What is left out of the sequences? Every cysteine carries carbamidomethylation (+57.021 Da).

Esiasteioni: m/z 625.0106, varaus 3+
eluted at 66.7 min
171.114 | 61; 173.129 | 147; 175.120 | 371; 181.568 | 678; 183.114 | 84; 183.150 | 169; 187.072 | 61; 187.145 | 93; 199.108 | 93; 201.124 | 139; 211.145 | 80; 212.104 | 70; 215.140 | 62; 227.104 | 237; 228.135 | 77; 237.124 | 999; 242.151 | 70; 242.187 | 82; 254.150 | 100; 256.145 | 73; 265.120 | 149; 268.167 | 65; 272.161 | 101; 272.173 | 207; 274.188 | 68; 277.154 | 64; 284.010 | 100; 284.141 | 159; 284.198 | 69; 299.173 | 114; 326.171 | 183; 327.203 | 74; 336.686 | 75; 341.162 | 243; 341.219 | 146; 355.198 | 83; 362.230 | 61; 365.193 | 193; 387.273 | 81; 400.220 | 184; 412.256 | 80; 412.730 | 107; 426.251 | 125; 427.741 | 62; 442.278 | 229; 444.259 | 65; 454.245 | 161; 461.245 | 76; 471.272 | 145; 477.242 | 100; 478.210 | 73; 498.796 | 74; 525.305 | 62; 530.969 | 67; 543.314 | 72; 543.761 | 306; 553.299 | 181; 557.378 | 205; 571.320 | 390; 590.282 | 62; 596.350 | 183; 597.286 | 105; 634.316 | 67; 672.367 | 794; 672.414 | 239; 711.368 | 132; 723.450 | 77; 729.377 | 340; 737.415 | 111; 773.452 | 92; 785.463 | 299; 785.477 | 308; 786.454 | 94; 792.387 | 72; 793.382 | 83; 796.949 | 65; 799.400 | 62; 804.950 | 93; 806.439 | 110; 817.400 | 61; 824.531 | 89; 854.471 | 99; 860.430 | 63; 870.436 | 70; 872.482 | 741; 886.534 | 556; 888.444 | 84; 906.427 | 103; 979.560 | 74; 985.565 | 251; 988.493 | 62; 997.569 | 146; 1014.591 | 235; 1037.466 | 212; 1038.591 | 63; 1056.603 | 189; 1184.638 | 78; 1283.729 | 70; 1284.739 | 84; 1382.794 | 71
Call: TYPEVGK(+42.01)ALSLTEK(+42.01)PR 90%
Mods: acetylation on K7 and acetylation on K14
Theoretical neutral mass: 1871.9993 Da
Explained intensity: 40%
Backbone bonds with an ion: 11 of 15
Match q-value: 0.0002
Species: Saccharomyces cerevisiae
Precursor neutral mass: 1872.010 Da
Order not shown by the fragments: T1-Y2, P3-E4, G6-K7, S10-L11
Annotated peaks: y_1 = 175.12 | y_2 = 272.17 | y_3 = 442.28 | y_4 = 571.32 | y_5 = 672.37 | y_5^2 = 336.69 | y_7 = 872.48 | y_8 = 985.57 | y_9 = 1056.60 | y_11 = 1283.73 | y_12 = 1382.79 | y_14^2 = 804.95 | b_2 = 265.12 | b_5 = 590.28 | b_7 = 817.40 | b_8 = 888.44 | y_4-H2O^2 = 277.15 | y_7-H2O = 854.47 | y_7-H2O^2 = 427.74 | y_9-H2O = 1038.59 | b_7-H2O = 799.40 | b_8-H2O = 870.44 | a_2 = 237.12 | internal ALS-H2O = 254.15 | internal ALS = 272.16 | internal GK(+42.01)A = 299.17 | internal PEV = 326.17 | internal VGK(+42.01) = 327.20 | internal GK(+42.01)AL = 412.26 | internal PEVGK(+42.01) = 553.30 | y_11 isotope = 1284.74

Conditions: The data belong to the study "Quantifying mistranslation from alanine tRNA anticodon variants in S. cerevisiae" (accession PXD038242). The sample material stems from Saccharomyces cerevisiae. Recorded for this sample: material: cells; medium: medium lacking leucine and uracil. The peptides come from proteins digested with trypsin. Mass spectrometer Orbitrap Eclipse, fragmentation HCD.